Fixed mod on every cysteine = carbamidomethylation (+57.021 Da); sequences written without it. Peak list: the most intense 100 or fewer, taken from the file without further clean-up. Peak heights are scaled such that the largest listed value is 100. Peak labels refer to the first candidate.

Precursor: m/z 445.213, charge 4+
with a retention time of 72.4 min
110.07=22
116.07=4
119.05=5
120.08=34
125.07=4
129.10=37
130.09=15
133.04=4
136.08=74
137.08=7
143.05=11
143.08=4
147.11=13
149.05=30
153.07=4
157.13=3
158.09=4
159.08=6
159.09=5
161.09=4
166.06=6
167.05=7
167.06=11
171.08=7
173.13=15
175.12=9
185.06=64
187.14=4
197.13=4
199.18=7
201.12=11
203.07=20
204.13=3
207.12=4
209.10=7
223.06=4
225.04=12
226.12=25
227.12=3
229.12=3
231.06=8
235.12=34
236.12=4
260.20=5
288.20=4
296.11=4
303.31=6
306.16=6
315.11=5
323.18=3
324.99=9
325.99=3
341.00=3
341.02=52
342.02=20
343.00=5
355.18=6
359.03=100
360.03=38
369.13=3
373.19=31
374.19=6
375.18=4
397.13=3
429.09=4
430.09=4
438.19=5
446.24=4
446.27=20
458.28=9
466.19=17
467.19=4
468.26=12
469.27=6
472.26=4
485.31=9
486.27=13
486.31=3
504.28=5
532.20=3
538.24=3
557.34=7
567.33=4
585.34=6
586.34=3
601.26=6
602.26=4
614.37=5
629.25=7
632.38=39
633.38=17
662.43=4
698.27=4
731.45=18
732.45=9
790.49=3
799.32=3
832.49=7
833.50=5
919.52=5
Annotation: 147.11 (y1+) | 260.20 (y2+) | 485.31 (y4+) | 632.38 (y5+) | 731.45 (y6+) | 832.49 (y7+) | 919.52 (y8+) | 231.06 (b2+) | 129.10 (y1-H2O+) | 130.09 (y1-NH3+) | 614.37 (y5-H2O+) | 203.07 (a2+) | 306.16 (int PHA) | 369.13 (int HAC) | 373.19 (int FD(-h2o)K) | 466.19 (int PHAC) | 472.26 (int VFD(-h2o)K) | 486.27 (int FD(-h2o)KL) | 532.20 (int HACY) | 629.25 (int PHACY) | 110.07 (H immonium) | 120.08 (F immonium) | 133.04 (C(cam) immonium) | 136.08 (Y immonium) | 137.08 (Y immonium 13C) | 374.19 (int FD(-h2o)K 13C) | 467.19 (int PHAC 13C) | 486.31 (y4+ 13C) | 633.38 (y5+ 13C) | 732.45 (y6+ 13C) | 833.50 (y7+ 13C)
Call: DDPHACYSTVFD(-h2o)KLK
Confidence in the match: likely
Precursor neutral mass: 1776.823 Da

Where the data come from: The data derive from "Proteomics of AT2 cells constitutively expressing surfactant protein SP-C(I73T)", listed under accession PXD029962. The sample was prepared from Mus musculus. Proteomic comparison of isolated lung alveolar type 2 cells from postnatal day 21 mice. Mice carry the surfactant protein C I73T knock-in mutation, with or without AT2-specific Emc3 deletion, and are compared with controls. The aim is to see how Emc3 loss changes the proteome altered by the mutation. AT2 cells isolated, proteins extracted by MPLEx, reduced, alkylated, trypsin digested, C18 desalted; nanoLC (70 cm C18) on Q Exactive HF-X, data-dependent HCD, label-free. Proteins were digested with trypsin. Fragmentation | HCD.